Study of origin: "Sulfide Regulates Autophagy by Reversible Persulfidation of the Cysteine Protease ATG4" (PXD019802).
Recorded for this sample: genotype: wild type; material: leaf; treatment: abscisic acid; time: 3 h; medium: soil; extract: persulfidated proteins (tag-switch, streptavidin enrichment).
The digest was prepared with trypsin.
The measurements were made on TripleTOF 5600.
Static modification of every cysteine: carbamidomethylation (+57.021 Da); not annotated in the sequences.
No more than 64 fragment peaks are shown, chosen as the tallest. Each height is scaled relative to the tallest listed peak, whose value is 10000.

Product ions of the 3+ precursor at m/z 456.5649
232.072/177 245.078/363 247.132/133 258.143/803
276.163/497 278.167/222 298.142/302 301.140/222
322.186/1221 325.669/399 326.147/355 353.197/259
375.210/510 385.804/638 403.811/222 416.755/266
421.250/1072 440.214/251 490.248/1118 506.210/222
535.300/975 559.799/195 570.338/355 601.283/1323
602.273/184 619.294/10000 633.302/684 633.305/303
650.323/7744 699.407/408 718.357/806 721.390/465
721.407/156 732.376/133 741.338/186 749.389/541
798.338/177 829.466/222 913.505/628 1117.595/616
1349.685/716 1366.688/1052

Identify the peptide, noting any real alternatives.
AHLVNDVEDVEK, confident

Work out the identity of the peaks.
490.248: y(4)+ | 619.294: y(5)+ | 718.357: y(6)+ | 322.186: b(3)+ | 421.250: b(4)+ | 535.300: b(5)+ | 650.323: b(6)+ | 325.669: b(6)++ | 749.389: b(7)+ | 258.143: y(2)-H2O+ | 601.283: y(5)-H2O+ | 602.273: y(5)-NH3+ | 301.140: y(5)-H2O++ | 633.302: b(6)-NH3+ | 732.376: b(7)-NH3+ | 245.078: internal ED